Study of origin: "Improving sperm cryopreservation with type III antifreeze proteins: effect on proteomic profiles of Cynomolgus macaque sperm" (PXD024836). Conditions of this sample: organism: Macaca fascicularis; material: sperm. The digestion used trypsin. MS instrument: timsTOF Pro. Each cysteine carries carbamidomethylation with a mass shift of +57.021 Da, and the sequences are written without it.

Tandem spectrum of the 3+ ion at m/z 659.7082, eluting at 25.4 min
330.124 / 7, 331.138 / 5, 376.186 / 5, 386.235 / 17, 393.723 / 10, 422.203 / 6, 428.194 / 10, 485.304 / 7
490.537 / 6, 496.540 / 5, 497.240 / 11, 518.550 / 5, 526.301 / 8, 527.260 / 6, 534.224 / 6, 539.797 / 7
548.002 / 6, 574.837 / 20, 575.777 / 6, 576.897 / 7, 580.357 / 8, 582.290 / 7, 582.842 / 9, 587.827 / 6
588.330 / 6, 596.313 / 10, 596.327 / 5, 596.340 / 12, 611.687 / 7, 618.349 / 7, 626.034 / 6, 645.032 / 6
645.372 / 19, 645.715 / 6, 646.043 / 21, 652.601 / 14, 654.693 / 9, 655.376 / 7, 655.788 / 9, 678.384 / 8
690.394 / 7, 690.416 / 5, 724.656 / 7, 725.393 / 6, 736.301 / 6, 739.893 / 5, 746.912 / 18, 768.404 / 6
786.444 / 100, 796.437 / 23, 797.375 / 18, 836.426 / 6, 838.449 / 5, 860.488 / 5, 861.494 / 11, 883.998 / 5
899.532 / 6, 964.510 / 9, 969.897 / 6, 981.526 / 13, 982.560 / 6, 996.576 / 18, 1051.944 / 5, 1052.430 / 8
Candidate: TLK(carb)VHSSGKPIPACVVLK 20% / (carb)-TLKVHSSGKPIPACVVLK 15% / something else 65%
The site of the modification is ambiguous.
Measured neutral mass: 1976.103 Da
Assigned peaks (top candidate):
| m/z | ion |
|---|---|
| 331.14 | int. ACV |
| 386.24 | b3 |
| 393.72 | y7²⁺ |
| 428.19 | int. PACV |
| 485.30 | b4 |
| 527.26 | int. PACVV |
| 539.80 | b10²⁺ |
| 582.84 | y11-NH3²⁺ |
| 587.83 | b11-NH3²⁺ |
| 588.33 | y16³⁺ |
| 596.34 | b11²⁺ |
| 618.35 | y5 |
| 678.38 | y13²⁺ |
| 746.91 | y14²⁺ |
| 786.44 | y7 |
| 796.44 | b7 |
| 836.43 | b8-NH3 |
| 899.53 | y8 |
| 964.51 | b9-NH3 |
| 981.53 | b9 |
| 996.58 | y9 |